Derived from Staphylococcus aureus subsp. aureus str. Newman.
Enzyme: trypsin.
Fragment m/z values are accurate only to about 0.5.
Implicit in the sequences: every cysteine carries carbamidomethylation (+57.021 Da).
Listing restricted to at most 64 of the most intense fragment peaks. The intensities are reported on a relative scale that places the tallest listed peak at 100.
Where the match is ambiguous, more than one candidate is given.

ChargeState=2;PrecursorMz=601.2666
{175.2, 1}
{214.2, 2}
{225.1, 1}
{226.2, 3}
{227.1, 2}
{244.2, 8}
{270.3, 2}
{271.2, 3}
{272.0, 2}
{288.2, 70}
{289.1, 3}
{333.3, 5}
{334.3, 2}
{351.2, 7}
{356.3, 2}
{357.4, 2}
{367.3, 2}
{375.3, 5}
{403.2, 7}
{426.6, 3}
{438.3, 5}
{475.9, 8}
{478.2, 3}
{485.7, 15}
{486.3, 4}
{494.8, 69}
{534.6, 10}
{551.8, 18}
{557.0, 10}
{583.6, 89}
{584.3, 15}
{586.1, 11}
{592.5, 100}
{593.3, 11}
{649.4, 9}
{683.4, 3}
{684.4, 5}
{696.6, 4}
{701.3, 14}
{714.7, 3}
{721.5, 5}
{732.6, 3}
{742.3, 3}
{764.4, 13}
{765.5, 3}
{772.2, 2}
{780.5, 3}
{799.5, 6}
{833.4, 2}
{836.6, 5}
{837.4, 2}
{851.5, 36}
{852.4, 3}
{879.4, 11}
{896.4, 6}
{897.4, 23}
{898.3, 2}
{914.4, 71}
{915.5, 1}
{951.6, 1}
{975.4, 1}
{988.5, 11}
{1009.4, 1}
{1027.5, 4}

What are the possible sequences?
1. VNHSDMDDLR	0.99

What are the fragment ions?
175.2 y1; 271.2 y2-17; 288.2 y2; 333.3 b3-18; 351.2 b3; 403.2 y3; 438.3 b4; 485.7 y8-18^2; 494.8 y8^2; 551.8 y9^2; 592.5 parent-18^2; 649.4 y5; 684.4 b6; 764.4 y6; 765.5 y6 M+1; 799.5 b7; 851.5 y7; 852.4 y7 M+1; 896.4 b8-18; 897.4 b8-17; 898.3 b8-17 M+1; 914.4 b8; 915.5 b8 M+1; 988.5 y8; 1027.5 b9

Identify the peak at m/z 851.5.
Identity of m/z 851.5: y7 - the last 7 residues (SDMDDLR), charge 1+.

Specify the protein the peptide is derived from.
Putative pyridoxal phosphate-dependent acyltransferase (SAV0550, P60121), residues 152 to 161.

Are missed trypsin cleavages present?
None present.